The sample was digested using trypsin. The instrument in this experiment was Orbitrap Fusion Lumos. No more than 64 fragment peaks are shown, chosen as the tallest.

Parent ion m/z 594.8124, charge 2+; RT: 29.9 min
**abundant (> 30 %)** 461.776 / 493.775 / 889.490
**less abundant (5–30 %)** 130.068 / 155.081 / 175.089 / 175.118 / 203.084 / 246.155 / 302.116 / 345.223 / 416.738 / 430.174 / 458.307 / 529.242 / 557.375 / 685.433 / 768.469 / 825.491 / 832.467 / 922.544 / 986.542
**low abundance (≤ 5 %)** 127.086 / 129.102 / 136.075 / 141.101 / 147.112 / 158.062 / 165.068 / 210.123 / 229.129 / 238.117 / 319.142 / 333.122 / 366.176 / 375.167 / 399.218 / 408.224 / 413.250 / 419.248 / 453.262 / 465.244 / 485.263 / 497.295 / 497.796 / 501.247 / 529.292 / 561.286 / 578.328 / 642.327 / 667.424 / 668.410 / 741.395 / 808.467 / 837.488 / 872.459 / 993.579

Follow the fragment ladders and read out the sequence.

A precursor at m/z 594.8124 with charge 2+ means a neutral mass of 1187.610 Da.

y series, C-terminal end first, starting from the mass of water plus a proton (19.018):
y1 175.118: +156.100 = R
y2 246.155: +71.037 = A
y3 345.223: +99.068 = V
y4 458.307: +113.084 = L/I
y5 557.375: +99.068 = V
y6 685.433: +128.058 = Q
y7 832.467: +147.034 = M(+15.99)
y8 889.490: +57.023 = G
y9 986.542: +97.052 = P
Remainder from the last y ion to MH+: 202.08 = a gap (could be A + M, or D + S, or T + T, in either order)

These steps get as far as (202.08 Da)PGM(ox)QVLVAR, leaving the gaps open. Read L as L or I.

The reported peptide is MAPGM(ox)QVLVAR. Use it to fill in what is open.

MA weighs 202.078, for the gap of 202.08.
Its calculated mass is 1187.615 Da, and the precursor gives 1187.610.

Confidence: 99%
Explained peaks: 175.118 y1; 246.155 y2; 345.223 y3; 458.307 y4; 557.375 y5; 685.433 y6; 832.467 y7; 416.738 y7^2; 889.490 y8; 986.542 y9; 493.775 y9^2; 529.292 y10^2; 203.084 b2; 229.129 y2-NH3; 668.410 y6-NH3; 768.469 y7-CH4SO; 408.224 y7-NH3^2; 825.491 y8-CH4SO; 872.459 y8-NH3; 922.544 y9-CH4SO; 461.776 y9-CH4SO^2; 485.263 y9-NH3^2; 993.579 y10-CH4SO; 497.295 y10-CH4SO^2; 175.089 a2; 127.086 int. PG-CO; 155.081 int. PG; 302.116 int. PGM(ox); 333.122 int. GM(ox)Q; 375.167 int. M(ox)QV; 430.174 int. PGM(ox)Q; 529.242 int. PGM(ox)QV; 642.327 int. PGM(ox)QVL; 497.796 y10-CH4SO^2 isotope